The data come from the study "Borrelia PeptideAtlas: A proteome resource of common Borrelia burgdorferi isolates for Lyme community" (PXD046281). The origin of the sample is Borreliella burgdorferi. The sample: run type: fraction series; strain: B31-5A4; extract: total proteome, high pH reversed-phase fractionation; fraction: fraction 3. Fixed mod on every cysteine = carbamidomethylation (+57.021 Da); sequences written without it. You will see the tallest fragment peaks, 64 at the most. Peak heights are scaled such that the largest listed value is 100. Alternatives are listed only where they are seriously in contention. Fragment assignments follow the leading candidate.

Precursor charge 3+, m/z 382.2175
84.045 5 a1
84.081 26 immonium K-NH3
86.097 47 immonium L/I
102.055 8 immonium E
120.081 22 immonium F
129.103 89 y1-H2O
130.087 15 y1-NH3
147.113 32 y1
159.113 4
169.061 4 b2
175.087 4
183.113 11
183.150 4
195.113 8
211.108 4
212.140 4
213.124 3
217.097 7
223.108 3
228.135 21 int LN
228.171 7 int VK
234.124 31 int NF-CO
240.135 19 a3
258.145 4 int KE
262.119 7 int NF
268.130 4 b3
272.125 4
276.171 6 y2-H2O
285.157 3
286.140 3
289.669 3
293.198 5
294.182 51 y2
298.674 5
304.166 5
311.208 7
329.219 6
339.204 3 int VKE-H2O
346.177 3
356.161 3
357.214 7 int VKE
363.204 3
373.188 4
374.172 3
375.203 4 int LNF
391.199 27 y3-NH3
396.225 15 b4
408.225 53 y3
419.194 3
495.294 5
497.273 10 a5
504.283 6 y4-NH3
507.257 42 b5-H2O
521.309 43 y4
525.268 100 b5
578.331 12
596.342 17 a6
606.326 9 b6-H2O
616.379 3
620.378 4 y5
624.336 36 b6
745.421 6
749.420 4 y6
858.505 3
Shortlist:
#1 [Glu->pyro-Glu]-EGVKEVLNFK (high)
Mass error: +1.6 ppm
Explained intensity: 85%
Backbone bonds with an ion: 8 of 9